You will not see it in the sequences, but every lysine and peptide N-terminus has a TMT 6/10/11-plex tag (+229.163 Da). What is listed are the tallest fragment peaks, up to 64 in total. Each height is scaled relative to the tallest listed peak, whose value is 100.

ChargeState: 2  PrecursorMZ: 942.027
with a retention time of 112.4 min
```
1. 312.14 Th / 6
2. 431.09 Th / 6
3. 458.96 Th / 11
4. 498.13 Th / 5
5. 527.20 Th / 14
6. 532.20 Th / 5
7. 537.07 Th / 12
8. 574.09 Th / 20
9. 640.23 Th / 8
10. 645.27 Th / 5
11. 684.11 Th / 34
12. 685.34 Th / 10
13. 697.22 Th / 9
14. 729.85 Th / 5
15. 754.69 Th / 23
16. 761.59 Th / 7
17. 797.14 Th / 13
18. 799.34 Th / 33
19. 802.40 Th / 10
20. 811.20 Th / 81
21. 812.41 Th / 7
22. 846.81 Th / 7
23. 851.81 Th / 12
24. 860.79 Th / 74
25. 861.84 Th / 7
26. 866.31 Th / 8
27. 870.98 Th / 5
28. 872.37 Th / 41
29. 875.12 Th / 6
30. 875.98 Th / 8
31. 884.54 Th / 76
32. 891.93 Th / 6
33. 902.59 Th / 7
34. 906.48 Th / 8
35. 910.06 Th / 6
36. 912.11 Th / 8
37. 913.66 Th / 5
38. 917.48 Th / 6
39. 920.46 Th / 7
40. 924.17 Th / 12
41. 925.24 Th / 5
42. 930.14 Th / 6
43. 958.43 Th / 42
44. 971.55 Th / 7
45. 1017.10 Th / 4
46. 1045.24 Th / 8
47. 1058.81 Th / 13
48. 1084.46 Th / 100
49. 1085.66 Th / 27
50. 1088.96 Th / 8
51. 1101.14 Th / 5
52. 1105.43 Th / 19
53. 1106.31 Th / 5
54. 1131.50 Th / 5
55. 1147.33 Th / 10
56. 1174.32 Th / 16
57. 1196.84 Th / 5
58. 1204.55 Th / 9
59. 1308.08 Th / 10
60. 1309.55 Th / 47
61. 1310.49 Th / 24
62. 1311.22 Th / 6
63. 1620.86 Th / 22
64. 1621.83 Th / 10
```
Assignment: ALLTTNQLPQPDVFP (fairly confident)
Chemical formula: C84[13C]4H140N19[15N]O25
Bond coverage: 5 of 14
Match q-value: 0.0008
Protein: Protein AATF (AATF, Q9NY61)
Protein positions: 247-261
Specificity: one end was not made by the enzyme
Residues the ladder does not order: A1-L3, T4-Q7, P9-Q10, P11-V13, F14-P15
Fragment assignments: 527.20 -> b3; 574.09 -> y5; 799.34 -> y7; 971.55 -> b7; 1084.46 -> b8; 1085.66 -> b8 iso1; 1309.55 -> b10; 1310.49 -> b10 iso1; 1620.86 -> b13; 1621.83 -> b13 iso1

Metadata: Derived from Homo sapiens. Cell lysis, anti-V5 immunoprecipitation on Protein G beads, on-bead trypsin/LysC digestion, TMT11-plex labelling, high-pH reversed-phase fractionation into 4 fractions; EASY-nLC 1200 with Orbitrap Fusion Lumos, MS3 SPS. Conditions of this sample: strain: WM3918; material: melanoma cells; genotype: CRKL overexpression; extract: anti-V5 immunoprecipitation; multiplexed groups: V5-tagged CRKL bait (6 replicates) and untagged CRKL control (5 replicates). Protease: trypsin. Spectra were recorded on Orbitrap Fusion Lumos using CID fragmentation. MS2 resolution: low (0.5 m/z tolerance).